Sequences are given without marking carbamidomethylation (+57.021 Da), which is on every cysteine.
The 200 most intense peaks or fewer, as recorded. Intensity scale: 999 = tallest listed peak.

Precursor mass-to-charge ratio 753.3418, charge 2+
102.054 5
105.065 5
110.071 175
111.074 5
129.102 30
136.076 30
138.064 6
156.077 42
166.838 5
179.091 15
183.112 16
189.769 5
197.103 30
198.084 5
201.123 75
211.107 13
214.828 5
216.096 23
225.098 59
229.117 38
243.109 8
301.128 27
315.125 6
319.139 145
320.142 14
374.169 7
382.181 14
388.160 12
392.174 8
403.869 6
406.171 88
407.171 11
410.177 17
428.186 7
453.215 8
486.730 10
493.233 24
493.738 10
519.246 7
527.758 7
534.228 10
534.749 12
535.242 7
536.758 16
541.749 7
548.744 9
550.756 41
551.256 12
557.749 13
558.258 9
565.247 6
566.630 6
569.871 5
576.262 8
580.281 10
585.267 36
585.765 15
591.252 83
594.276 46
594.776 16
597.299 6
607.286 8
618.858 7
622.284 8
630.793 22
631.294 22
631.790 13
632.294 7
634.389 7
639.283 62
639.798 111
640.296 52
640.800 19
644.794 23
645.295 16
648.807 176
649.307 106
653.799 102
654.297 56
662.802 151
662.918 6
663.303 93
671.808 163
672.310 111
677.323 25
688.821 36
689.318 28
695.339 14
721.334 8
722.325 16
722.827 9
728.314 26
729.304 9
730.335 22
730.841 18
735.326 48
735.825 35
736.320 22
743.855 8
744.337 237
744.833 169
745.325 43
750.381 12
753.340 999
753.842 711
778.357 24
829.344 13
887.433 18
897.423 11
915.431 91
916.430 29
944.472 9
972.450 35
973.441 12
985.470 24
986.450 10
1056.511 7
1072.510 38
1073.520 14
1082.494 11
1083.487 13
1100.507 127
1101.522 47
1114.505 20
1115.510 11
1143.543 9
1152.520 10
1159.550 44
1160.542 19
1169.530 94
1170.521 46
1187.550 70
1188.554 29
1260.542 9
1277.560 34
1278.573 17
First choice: EVYERTHGQSHY (secure)
Modifications: none; Precursor mass error: -0.3 ppm; Intensity explained: 74%; Bonds covered: 11 of 11; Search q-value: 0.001; Neutral mass: 1504.669 Da; Specificity: one end was not made by the enzyme
Fragment matches: 102.054 -> a(1), 110.071 -> immonium H, 111.074 -> immonium H 13C, 136.076 -> immonium Y, 197.103 -> internal SH-CO, 201.123 -> a(2), 211.107 -> b(2)-H2O, 216.096 -> internal QS, 225.098 -> internal SH, 229.117 -> b(2), 301.128 -> y(2)-H2O, 319.139 -> y(2), 320.142 -> y(2) 13C, 374.169 -> b(3)-H2O, 388.160 -> y(3)-H2O, 392.174 -> b(3), 406.171 -> y(3), 407.171 -> y(3) 13C, 410.177 -> internal HGQS, 486.730 -> b(8)++, 493.233 -> y(8)++, 493.738 -> y(8)++ 13C, 534.228 -> y(4), 541.749 -> b(9)-H2O++, 548.744 -> y(9)-H2O++, 550.756 -> b(9)++, 551.256 -> b(9)++ 13C, 557.749 -> y(9)++, 585.267 -> b(10)-H2O++, 585.765 -> b(10)-H2O++ 13C, 591.252 -> y(5), 594.276 -> b(10)++, 594.776 -> b(10)++ 13C, 639.283 -> y(10)++, 653.799 -> b(11)-H2O++, 654.297 -> b(11)-H2O++ 13C, 662.802 -> b(11)++, 663.303 -> b(11)++ 13C, 677.323 -> b(5), 688.821 -> y(11)++, 689.318 -> y(11)++ 13C, 728.314 -> y(6), 744.337 -> precursor-H2O++, 744.833 -> precursor-H2O++ 13C, 750.381 -> a(6), 753.340 -> precursor++, 753.842 -> precursor++ 13C, 778.357 -> b(6), 829.344 -> y(7), 887.433 -> a(7), 897.423 -> b(7)-H2O, 915.431 -> b(7), 916.430 -> b(7) 13C, 972.450 -> b(8), 985.470 -> y(8), 1072.510 -> a(9), 1073.520 -> a(9) 13C, 1082.494 -> b(9)-H2O, 1083.487 -> b(9)-NH3, 1100.507 -> b(9), 1114.505 -> y(9), 1115.510 -> y(9) 13C, 1159.550 -> a(10), 1169.530 -> b(10)-H2O, 1187.550 -> b(10), 1188.554 -> b(10) 13C, 1260.542 -> y(10)-NH3, 1277.560 -> y(10), 1278.573 -> y(10) 13C

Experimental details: Species sampled: Homo sapiens. The digest was prepared with chymotrypsin. Spectra were acquired on Orbitrap Fusion Lumos.